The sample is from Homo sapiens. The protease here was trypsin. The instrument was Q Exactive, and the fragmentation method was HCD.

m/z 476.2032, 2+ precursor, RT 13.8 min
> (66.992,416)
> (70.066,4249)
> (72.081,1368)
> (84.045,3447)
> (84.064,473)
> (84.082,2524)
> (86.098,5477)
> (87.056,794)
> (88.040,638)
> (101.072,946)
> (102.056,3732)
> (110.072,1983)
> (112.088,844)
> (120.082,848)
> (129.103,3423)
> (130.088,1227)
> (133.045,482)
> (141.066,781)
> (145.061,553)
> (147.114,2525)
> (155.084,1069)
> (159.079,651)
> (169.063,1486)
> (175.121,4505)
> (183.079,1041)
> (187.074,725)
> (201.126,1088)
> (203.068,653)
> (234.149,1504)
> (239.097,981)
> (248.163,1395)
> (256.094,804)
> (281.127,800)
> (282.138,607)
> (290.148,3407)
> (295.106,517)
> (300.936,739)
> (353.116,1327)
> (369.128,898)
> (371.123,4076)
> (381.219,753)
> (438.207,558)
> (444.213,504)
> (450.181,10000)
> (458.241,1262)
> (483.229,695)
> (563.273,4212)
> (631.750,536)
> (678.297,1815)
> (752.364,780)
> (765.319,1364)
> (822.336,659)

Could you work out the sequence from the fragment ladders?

A precursor at m/z 476.2032 with charge 2+ means a neutral mass of 950.392 Da.

y ions: C-terminus first, starting mass water plus a proton (19.018):
y1 175.121: +156.103 = R
y2 290.148: +115.027 = D
y3 450.181: +160.033 = C(+57.02)
y4 563.273: +113.092 = L/I
y5 678.297: +115.024 = D
y6 765.319: +87.022 = S
y7 822.336: +57.017 = G
Subtracting the last y ion from MH+: 129.06 = E

The sequence assigned to this spectrum is EGSDLC[Carbamidomethyl]DR, and its computed mass is 950.376 Da. The steps do not tell L from I, so the letters chosen there are not shown by the ladders.

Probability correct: 0.99
Fragment ions: y3 at 450.181, L/I immonium at 86.098, y1 at 175.121, y4 at 563.273, b4-H2O at 371.123, a1 at 102.056, E-H2O immonium at 84.045, y2 at 290.148, y5 at 678.297, b2-H2O at 169.063, y6 at 765.319, R-NH3 immonium at 112.088, b3-H2O at 256.094, b2 at 187.074, y7 at 822.336, internal SD at 203.068, a2 at 159.079, D immonium at 88.040, y4^2+ at 282.138, internal GS at 145.061, C(cam) immonium at 133.045